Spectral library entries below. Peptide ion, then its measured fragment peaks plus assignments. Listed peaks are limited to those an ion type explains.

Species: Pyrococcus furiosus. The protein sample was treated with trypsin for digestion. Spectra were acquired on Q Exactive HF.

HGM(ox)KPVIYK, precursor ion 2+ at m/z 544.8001
110.072 (1.000)[immonium H] 129.102 (0.565)[y1-H2O] 130.086 (0.175)[y1-NH3] 136.076 (0.099)[immonium Y] 147.113 (0.546)[y1]
195.088 (0.196)[b2] 310.176 (0.658)[y2] 376.221 (0.234)[internal VIY] 470.216 (0.110)[b4] 619.383 (0.105)[y5]
Estimated confidence: high

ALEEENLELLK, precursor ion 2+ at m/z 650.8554
129.103 (0.125)[y1-H2O] 130.086 (0.079)[y1-NH3] 147.113 (0.139)[y1] 157.134 (1.000)[a2] 185.125 (0.379)[b2]
215.139 (0.096)[internal LE-CO] 228.137 (0.043)[internal NL] 231.098 (0.049)[internal EE-CO] 241.082 (0.150)[internal EE-H2O] 243.134 (0.157)[internal LE]
259.095 (0.083)[internal EE] 260.197 (0.062)[y2] 357.178 (0.068)[internal ENL] 373.281 (0.180)[y3] 502.326 (0.156)[y4]
729.453 (0.034)[y6] 858.493 (0.082)[y7]
Estimated confidence: high

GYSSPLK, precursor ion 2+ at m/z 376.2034
130.086 (0.080)[y1-NH3] 136.076 (1.000)[immonium Y] 183.149 (0.135)[internal PL-CO] 193.098 (0.949)[a2] 211.144 (0.090)[internal PL]
221.092 (0.051)[b2] 254.114 (0.103)[internal SSP-H2O] 260.197 (0.035)[y2] 272.123 (0.036)[internal SSP] 357.248 (0.313)[y3]
444.282 (0.065)[y4] 513.299 (0.020)[y5-H2O] 531.314 (0.287)[y5]
Estimated confidence: fairly high